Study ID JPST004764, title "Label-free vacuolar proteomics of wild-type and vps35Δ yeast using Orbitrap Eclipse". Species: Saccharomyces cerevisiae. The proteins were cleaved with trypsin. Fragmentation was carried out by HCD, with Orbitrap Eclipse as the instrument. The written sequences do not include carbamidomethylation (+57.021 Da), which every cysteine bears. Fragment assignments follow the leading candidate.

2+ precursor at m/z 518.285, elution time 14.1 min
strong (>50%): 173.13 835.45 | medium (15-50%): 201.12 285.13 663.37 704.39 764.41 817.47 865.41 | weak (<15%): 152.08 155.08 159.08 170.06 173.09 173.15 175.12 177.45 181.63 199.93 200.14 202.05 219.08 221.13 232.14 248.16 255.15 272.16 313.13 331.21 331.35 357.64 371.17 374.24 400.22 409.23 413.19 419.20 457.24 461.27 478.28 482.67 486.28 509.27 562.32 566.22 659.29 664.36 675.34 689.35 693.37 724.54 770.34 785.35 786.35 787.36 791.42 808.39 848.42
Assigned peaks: y3 (374.24), y4 (461.27), y5 (562.32), y6 (663.37), y7 (764.41), y8 (835.45), b2 (201.12), b3 (272.16), y8-18^2+ (409.23), a2 (173.13), int(AT-18) (155.08), int(AT) (173.09)
Ranked matches:
1. SIATTTSNLK (almost certain, 99%)
Modifications: none
Chemical formula: C43H78N12O17
Explained intensity: 52%
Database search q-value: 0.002
From protein: Serine/threonine-protein kinase VPS15 (VPS15, P22219)
Taxon: Saccharomyces cerevisiae
Precursor neutral mass: 1034.555 Da